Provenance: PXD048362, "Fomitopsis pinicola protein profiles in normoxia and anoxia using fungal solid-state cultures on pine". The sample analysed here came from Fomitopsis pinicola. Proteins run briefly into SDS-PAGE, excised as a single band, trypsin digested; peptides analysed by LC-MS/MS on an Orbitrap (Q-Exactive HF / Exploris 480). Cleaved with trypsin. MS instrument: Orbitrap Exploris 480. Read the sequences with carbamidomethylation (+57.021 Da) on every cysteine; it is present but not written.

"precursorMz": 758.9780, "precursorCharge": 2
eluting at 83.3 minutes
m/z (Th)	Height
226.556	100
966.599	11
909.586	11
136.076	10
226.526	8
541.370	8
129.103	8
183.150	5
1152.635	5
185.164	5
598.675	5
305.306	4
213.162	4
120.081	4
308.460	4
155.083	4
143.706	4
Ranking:
#1 VLAGPLGPSLAPAILK (confidence 0.90)
PTMs: none
Mass error: +1.7 ppm
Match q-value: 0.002
Stretches of unproven order: V1-L2, A3-L6, P8-A11, P12-K16
Assignments: y(5) (541.37), y(9) (909.59), y(10) (966.60), b(2) (213.16), y(1)-H2O (129.10), a(2) (185.16)